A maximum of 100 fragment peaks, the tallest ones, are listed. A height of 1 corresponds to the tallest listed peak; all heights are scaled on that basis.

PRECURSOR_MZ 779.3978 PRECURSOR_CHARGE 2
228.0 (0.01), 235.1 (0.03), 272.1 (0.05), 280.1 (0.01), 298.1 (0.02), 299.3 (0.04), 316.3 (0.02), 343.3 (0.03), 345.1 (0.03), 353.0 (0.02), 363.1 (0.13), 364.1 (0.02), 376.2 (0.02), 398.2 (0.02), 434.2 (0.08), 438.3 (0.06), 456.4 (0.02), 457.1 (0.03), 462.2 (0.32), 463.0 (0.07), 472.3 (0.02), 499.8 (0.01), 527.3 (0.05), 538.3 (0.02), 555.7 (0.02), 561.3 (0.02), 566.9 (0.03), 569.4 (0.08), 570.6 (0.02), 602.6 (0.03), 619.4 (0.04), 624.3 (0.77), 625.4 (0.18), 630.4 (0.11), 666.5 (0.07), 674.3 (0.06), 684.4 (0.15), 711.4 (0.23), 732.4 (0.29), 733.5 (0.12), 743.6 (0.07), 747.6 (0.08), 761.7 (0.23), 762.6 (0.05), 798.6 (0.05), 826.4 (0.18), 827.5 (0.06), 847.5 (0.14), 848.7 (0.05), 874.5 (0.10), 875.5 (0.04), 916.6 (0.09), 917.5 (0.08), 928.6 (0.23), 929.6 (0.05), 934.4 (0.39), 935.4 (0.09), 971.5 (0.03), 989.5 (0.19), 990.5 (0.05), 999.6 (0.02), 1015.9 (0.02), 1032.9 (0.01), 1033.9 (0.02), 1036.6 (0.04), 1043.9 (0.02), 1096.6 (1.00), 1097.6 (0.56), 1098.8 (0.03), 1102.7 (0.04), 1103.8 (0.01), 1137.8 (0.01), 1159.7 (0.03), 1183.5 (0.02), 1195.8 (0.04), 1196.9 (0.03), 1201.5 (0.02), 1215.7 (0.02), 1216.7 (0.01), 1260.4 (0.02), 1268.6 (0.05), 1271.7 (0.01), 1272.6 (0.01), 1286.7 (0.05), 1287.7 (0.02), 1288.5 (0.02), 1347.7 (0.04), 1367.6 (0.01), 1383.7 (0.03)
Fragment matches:
272.1  y2 +PR
343.3  y3 +A
527.3  y5 +PS
624.3  y6 +P
711.4  y7 +S
874.5  y8 +Y
989.5  y9 +D
1102.7  y10 +L
1159.7  y11 +G
1347.7  y13 +ST
298.1  b3 +(+26.02)-ALS
569.4  b6 +TGL
684.4  b7 +D
847.5  b8 +Y
934.4  b9 +S
1286.7  b13
1383.7  b14 +P
971.5  y9-18
438.3  b5-18
666.5  b7-18
916.6  b9-18
1268.6  b13-18
625.4  y6 isotope
875.5  y8 isotope
935.4  b9 isotope
990.5  y9 isotope
1103.8  y10 isotope
1287.7  b13 isotope
Peptide: (+26.02)-ALSTGLDYSPPSAPR
Probability: 90%
Other contenders: none close
Intensity explained: 39% | Bonds covered: 12 of 14 | Precursor neutral mass: 1556.781 Da | Residues whose order the peaks leave open: A1-L2, P11-S12

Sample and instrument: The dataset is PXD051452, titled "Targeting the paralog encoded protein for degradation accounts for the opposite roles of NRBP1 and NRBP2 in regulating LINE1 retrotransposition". The sample was prepared from Homo sapiens. Conditions of this sample: strain: MCF-7; material: cells; extract: immunoprecipitate, in-gel trypsin digest. Protease used: trypsin. Fragment masses are of low resolution, good to about 0.5 m/z.